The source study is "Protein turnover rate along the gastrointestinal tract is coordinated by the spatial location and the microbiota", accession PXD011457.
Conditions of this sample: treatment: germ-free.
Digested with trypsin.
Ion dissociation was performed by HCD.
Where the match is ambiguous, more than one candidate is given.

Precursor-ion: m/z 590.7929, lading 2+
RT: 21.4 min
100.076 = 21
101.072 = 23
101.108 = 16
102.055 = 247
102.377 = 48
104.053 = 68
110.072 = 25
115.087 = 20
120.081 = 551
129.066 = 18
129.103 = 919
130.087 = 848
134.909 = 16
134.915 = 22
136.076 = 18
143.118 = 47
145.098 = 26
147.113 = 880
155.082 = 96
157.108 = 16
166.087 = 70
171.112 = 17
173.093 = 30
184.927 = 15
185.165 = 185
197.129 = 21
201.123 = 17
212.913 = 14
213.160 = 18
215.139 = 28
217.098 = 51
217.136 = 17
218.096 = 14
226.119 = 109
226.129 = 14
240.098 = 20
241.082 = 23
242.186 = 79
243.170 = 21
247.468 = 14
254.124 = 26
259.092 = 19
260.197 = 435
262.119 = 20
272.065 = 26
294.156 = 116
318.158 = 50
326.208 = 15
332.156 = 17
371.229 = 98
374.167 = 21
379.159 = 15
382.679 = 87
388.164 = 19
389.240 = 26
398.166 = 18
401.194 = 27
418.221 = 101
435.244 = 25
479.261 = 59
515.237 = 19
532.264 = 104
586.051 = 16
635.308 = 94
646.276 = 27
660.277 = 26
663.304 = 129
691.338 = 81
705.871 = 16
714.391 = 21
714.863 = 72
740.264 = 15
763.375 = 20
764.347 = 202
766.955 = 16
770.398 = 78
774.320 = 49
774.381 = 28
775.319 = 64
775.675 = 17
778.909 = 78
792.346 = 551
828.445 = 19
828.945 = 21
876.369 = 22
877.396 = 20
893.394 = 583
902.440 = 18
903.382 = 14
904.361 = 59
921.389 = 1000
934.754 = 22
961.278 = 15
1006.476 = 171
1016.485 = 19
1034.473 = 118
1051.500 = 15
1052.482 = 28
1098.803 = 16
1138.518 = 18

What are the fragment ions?
  147.113 y1
  260.197 y2
  389.240 y3
  262.119 b2
  418.221 b3
  532.264 b4
  663.304 b5
  332.156 b5++
  792.346 b6
  921.389 b7
  1034.473 b8
  129.103 y1-H2O
  130.087 y1-NH3
  242.186 y2-H2O
  243.170 y2-NH3
  371.229 y3-H2O
  902.440 y7-NH3
  1016.485 y8-NH3
  401.194 b3-NH3
  515.237 b4-NH3
  646.276 b5-NH3
  775.319 b6-NH3
  388.164 b6-NH3++
  903.382 b7-H2O
  904.361 b7-NH3
  635.308 a5
  764.347 a6
  893.394 a7
  1006.476 a8
  241.082 internal EE-H2O
  259.092 internal EE
  101.108 immonium K
  102.055 immonium E
  104.053 immonium M
  120.081 immonium F

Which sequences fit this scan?
FNRNMEELK
Confidence: very high, 99%

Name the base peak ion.
At m/z 921.389: b7, corresponding to the first 7 residues (FNRNMEE), charge 1+.